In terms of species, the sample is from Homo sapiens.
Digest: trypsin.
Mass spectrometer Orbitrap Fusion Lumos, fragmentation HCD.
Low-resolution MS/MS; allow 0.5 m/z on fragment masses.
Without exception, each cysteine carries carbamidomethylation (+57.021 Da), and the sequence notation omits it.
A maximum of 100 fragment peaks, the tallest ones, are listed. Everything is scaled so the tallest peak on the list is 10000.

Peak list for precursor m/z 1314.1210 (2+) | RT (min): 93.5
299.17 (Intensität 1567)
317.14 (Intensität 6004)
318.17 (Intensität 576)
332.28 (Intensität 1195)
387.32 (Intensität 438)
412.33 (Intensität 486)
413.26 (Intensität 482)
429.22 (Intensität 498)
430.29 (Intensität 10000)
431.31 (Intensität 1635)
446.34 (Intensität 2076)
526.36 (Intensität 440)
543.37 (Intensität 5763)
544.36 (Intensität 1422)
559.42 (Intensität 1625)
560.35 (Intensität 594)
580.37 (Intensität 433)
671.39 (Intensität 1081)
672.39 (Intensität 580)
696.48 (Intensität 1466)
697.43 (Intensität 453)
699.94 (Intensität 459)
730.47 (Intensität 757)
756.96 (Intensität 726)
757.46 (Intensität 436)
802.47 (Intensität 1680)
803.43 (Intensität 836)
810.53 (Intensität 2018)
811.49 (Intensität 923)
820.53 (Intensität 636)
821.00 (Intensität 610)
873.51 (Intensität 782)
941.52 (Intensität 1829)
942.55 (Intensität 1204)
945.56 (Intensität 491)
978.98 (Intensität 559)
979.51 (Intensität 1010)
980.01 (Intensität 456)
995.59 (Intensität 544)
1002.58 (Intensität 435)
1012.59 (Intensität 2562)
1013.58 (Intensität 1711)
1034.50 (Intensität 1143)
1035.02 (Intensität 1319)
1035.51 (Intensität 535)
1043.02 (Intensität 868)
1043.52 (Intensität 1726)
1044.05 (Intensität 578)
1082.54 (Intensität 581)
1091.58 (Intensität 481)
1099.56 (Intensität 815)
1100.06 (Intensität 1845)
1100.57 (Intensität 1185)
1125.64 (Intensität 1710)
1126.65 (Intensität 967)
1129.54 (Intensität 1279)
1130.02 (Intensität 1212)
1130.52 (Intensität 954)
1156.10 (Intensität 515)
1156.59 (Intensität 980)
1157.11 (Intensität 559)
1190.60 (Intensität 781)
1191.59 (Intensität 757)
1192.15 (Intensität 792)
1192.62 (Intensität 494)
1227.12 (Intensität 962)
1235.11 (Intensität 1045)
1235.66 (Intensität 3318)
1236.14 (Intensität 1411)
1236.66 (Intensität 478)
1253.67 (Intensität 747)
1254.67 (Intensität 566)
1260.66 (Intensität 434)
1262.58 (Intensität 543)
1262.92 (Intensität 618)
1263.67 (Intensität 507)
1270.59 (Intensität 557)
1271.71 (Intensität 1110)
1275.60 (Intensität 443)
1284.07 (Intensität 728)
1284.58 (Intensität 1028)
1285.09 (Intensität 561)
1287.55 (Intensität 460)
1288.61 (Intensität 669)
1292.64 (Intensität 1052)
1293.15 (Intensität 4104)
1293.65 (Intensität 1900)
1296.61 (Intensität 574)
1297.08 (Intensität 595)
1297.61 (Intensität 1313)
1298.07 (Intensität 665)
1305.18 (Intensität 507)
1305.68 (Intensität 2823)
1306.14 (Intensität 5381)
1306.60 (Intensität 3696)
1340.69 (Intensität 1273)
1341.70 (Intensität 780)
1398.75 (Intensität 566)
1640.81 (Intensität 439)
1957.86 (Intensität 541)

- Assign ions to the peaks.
  b4	430.29
b3	317.14
b5	543.37
y9	1012.59
y4	446.34
y7	810.53
y8	941.52
y9 13C	1013.58
y10	1125.64
b7	802.47
b4 13C	431.31
y5	559.42
b3-H2O	299.17
y6	696.48
b5 13C	544.36
b19++	1035.02
y12	1340.69
y8 13C	942.55
y3	332.28
b6	671.39
y23++	1235.11
y10 13C	1126.65
y7 13C	811.49
y19++	1043.02
b7 13C	803.43
y20++	1099.56
b8	873.51
y12 13C	1341.70
y11	1253.67
y15++	820.53
y5 13C	560.35
b6 13C	672.39
y11 13C	1254.67
y18++	978.98
b12-NH3	1270.59
y9-NH3	995.59
y21++	1156.10
p-H2O++	1305.18
y4-NH3	429.22
b4-H2O	412.33
b12	1287.55
y6 13C	697.43
b5-NH3	526.36

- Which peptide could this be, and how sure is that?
  (carb)-DSALIQMADGNQSQLAMNHLNGQK
Match confidence: fairly confident